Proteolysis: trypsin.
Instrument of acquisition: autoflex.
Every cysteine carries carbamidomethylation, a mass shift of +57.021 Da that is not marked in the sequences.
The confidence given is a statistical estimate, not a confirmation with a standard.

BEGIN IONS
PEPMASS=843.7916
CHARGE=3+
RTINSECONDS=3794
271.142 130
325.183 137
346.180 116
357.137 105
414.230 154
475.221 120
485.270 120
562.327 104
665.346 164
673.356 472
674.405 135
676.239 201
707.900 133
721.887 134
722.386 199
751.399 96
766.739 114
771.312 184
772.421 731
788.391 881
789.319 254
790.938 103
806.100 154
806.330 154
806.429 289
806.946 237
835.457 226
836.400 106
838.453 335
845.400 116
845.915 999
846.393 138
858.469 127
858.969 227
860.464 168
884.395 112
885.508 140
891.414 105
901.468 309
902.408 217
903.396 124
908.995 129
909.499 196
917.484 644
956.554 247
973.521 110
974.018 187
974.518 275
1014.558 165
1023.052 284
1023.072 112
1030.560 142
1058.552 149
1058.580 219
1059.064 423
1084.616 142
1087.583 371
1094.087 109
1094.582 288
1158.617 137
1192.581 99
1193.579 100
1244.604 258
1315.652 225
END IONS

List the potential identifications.
LTQAAVETHLQHLGIGGELIMAAR
Probability correct: 99%

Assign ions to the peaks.
271.14 -> internal QAA, 325.18 -> b3-H2O, 414.23 -> b4, 485.27 -> b5, 665.35 -> b12²⁺, 674.41 -> y6, 721.89 -> b13²⁺, 722.39 -> b13²⁺ iso1, 806.10 -> y23³⁺, 806.43 -> y23³⁺ iso1, 806.95 -> b15²⁺, 835.46 -> b16²⁺, 858.47 -> y16²⁺, 858.97 -> y16²⁺ iso1, 860.46 -> y8, 909.00 -> y17²⁺, 909.50 -> y17²⁺ iso1, 917.48 -> y9, 973.52 -> y18²⁺, 974.02 -> y18²⁺ iso1, 974.52 -> y18²⁺ iso2, 1014.56 -> y19-NH3²⁺, 1023.05 -> y19²⁺, 1030.56 -> y10, 1058.58 -> y20²⁺, 1087.58 -> y11, 1094.09 -> y21²⁺